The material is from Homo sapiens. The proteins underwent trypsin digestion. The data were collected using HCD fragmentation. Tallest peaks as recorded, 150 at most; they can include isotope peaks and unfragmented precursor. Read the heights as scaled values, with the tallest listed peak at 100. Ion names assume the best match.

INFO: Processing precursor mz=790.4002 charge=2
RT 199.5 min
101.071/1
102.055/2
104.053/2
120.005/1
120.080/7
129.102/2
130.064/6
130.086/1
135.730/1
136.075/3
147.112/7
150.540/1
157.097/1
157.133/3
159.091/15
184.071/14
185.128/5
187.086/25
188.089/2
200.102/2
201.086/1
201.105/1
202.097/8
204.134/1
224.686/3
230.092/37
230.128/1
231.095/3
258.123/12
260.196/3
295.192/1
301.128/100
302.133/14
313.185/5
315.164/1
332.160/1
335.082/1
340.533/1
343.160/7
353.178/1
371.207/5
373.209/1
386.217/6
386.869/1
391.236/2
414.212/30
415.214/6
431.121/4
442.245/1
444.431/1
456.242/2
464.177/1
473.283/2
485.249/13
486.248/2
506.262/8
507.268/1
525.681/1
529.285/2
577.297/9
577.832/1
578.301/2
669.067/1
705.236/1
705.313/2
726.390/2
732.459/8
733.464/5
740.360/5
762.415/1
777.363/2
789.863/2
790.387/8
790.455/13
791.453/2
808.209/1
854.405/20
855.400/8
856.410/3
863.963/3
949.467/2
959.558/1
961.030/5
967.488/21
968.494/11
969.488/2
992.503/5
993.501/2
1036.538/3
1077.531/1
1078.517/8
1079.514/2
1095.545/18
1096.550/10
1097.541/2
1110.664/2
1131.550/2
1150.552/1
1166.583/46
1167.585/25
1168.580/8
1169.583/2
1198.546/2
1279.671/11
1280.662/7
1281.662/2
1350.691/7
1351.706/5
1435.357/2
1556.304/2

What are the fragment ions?
y(1) +K at 147.112; y(2) +L at 260.196; y(3) +M at 391.236; y(4) +D at 506.262; y(5) +A at 577.297; y(6) +Y at 740.360; y(7) +N at 854.405; y(8) +L at 967.488; y(9) +Q at 1095.545; y(10) +A at 1166.583; y(11) +I at 1279.671; y(12) +A at 1350.691; b(1) +[Carbamyl]-W at 230.092; b(2) +A at 301.128; b(3) +I at 414.212; b(4) +A at 485.249; b(6) +QL at 726.390; y(1)-H2O at 129.102; y(1)-NH3 at 130.086; y(9)-H2O at 1077.531; y(9)-NH3 at 1078.517; a(1) at 202.097; a(3) at 386.217; internal AI-CO at 157.133; internal AI at 185.128; internal AQ at 200.102; internal IAQ at 313.185; internal NYAD at 464.177; immonium Q at 101.071; immonium M at 104.053; immonium Y at 136.075; immonium W at 159.091; b(1) isotope at 231.095; b(2) isotope at 302.133; b(3) isotope at 415.214; b(4) isotope at 486.248; y(4) isotope at 507.268; y(5) isotope at 578.301; y(8) isotope at 968.494; y(9)-NH3 isotope at 1079.514; y(9) isotope at 1096.550; y(10) isotope at 1167.585; y(10) 2nd isotope at 1168.580; y(10) 3rd isotope at 1169.583

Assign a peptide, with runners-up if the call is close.
[Carbamyl]-WAIAQLNYADMLK
Estimated confidence: confident

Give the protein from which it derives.
Cytoplasmic dynein 1 heavy chain 1 (DYNC1H1, Q14204), residues 3395 to 3407.

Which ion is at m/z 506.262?
What appears at m/z 506.262 is y(4), namely the last 4 residues (DMLK), charge 1+.